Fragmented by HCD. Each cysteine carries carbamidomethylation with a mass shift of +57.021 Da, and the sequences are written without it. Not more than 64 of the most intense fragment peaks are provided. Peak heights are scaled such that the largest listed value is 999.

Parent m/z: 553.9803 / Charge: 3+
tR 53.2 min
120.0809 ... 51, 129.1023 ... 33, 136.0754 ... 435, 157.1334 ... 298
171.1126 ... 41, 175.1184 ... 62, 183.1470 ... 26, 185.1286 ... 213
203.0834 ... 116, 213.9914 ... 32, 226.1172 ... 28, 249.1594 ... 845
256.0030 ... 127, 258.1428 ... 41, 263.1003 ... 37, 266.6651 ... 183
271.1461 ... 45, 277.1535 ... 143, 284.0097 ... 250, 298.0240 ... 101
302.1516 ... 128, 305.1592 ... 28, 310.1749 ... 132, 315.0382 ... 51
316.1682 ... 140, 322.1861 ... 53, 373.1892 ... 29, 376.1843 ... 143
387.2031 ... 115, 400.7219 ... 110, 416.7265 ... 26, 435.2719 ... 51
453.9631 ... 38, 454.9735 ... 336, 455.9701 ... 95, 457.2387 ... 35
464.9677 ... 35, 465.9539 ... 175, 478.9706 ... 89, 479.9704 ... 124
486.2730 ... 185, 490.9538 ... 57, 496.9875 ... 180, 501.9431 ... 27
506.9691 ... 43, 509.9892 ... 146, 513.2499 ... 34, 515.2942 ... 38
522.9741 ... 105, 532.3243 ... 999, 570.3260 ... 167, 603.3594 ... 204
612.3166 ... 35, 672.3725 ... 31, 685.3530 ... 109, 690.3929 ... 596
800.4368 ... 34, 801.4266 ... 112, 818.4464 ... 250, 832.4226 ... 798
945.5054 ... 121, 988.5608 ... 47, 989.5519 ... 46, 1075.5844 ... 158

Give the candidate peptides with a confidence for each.
ALMAVVSGLQSAPIFR
Confidence: firm
Could also be: none

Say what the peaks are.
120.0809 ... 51 [imm. F], 129.1023 ... 33 [?], 136.0754 ... 435 [?], 157.1334 ... 298 [a2]
171.1126 ... 41 [internal AV], 175.1184 ... 62 [y1], 183.1470 ... 26 [?], 185.1286 ... 213 [b2]
203.0834 ... 116 [internal MA], 213.9914 ... 32 [?], 226.1172 ... 28 [?], 249.1594 ... 845 [?]
256.0030 ... 127 [?], 258.1428 ... 41 [internal SGL], 263.1003 ... 37 [?], 266.6651 ... 183 [y4++]
271.1461 ... 45 [?], 277.1535 ... 143 [?], 284.0097 ... 250 [?], 298.0240 ... 101 [?]
302.1516 ... 128 [internal MAV], 305.1592 ... 28 [y2-NH3], 310.1749 ... 132 [?], 315.0382 ... 51 [?]
316.1682 ... 140 [b3], 322.1861 ... 53 [y2], 373.1892 ... 29 [?], 376.1843 ... 143 [?]
387.2031 ... 115 [b4], 400.7219 ... 110 [y7-H2O++], 416.7265 ... 26 [?], 435.2719 ... 51 [y3]
453.9631 ... 38 [?], 454.9735 ... 336 [?], 455.9701 ... 95 [?], 457.2387 ... 35 [?]
464.9677 ... 35 [?], 465.9539 ... 175 [?], 478.9706 ... 89 [?], 479.9704 ... 124 [?]
486.2730 ... 185 [b5], 490.9538 ... 57 [?], 496.9875 ... 180 [?], 501.9431 ... 27 [?]
506.9691 ... 43 [?], 509.9892 ... 146 [?], 513.2499 ... 34 [?], 515.2942 ... 38 [y4-NH3]
522.9741 ... 105 [?], 532.3243 ... 999 [y4], 570.3260 ... 167 [?], 603.3594 ... 204 [y5]
612.3166 ... 35 [?], 672.3725 ... 31 [b7], 685.3530 ... 109 [?], 690.3929 ... 596 [y6]
800.4368 ... 34 [y7-H2O], 801.4266 ... 112 [y7-NH3], 818.4464 ... 250 [y7], 832.4226 ... 798 [?]
945.5054 ... 121 [?], 988.5608 ... 47 [y9], 989.5519 ... 46 [?], 1075.5844 ... 158 [y10]

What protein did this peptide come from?
Ras-specific guanine nucleotide-releasing factor RalGPS2 (RALGPS2, Q86X27), residues 139 to 154.

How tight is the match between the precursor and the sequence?
The m/z should be 553.9799 in theory, so the error is +0.8 ppm.

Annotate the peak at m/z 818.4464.
Ion: y7. m/z: 818.4464. Corresponds to the last 7 residues (QSAPIFR), charge 1+.